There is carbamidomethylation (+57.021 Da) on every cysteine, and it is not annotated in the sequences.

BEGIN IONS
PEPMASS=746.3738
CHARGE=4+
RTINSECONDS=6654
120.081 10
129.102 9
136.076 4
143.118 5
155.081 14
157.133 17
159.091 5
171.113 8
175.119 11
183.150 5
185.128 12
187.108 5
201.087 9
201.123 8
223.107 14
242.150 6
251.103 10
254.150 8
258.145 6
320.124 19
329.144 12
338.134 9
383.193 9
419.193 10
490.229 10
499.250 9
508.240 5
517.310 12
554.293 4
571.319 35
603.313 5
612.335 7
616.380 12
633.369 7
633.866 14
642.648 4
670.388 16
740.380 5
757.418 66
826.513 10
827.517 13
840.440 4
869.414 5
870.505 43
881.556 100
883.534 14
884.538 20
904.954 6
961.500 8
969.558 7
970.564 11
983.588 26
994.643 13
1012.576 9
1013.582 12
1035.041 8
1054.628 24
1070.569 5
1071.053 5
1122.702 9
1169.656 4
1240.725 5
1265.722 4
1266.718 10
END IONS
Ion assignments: imm F (120.081) | a(2) (157.133) | imm W (159.091) | y(1) (175.119) | b(2) (185.128) | y(15)++ (840.440) | y(16)++ (904.954) | y(17)++ (961.500) | y(18)++ (1035.041)
Top hit: ALAESWNAAFLESSAKENQTAVDVFKR [fairly confident, 90%]
Molecular formula: C132H204N36O43 | Backbone bonds with an ion: 6 of 26 | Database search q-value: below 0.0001 | Source protein: GTP-binding protein Rheb (Rheb, Q921J2) | Protein positions: 136-162 | Observed mass: 2981.466 Da
Likely co-fragmented peptide: AVAEQIPLLVQGVR, 2+, precursor 746.94. Ions: b(2) (171.113) | b(3) (242.150) | b(5) (499.250) | b(6) (612.335) | y(8) (881.556) | y(9) (994.643) | y(10) (1122.702)

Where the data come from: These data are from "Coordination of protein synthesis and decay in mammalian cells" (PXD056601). Material from Mus musculus was analysed. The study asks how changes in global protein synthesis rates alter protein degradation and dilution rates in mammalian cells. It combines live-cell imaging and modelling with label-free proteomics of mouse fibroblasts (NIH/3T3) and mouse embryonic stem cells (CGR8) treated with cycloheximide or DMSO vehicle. Digestion enzyme: trypsin. Acquisition: HCD on Orbitrap Exploris 480.